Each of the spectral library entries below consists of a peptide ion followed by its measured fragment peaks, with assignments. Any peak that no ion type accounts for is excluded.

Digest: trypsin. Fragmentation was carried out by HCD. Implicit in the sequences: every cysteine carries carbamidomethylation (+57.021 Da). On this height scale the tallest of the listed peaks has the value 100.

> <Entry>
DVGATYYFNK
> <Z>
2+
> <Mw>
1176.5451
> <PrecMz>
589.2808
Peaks
147.113 <8> = y1
187.108 <100> = a2
215.102 <24> = b2
230.113 <3> = int(GAT)
237.123 <3> = int(TY-CO)
244.129 <5> = a3
261.155 <16> = y2
265.118 <8> = int(TY)
272.124 <18> = b3
299.138 <3> = int(YY-CO)
327.132 <3> = int(YY)
391.200 <3> = y3-NH3
393.178 <3> = int(GATY)
408.224 <17> = y3
428.183 <4> = int(TYY)
554.266 <2> = y4-NH3
571.286 <14> = y4
734.348 <9> = y5
835.401 <9> = y6
836.399 <9> = y6 13C
963.458 <28> = y8
$$$$
Chance of being right: 99%

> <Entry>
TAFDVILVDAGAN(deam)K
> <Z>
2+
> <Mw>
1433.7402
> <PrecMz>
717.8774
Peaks
145.097 <46> = a2
173.092 <60> = b2
262.140 <12> = y2
263.102 <31> = int(FD)
328.187 <22> = int(DVI)
334.140 <18> = int(AFD)
362.170 <24> = int(FDV)
390.199 <26> = y4
417.179 <13> = b4-H2O
435.186 <42> = b4
461.235 <52> = y5
506.263 <12> = a5
516.247 <13> = b5-H2O
534.253 <16> = b5
576.263 <45> = y6
675.330 <51> = y7
788.415 <100> = y8
901.498 <96> = y9
1000.577 <23> = y10
1115.597 <27> = y11
1262.659 <23> = y12
$$$$
Chance of being right: 95%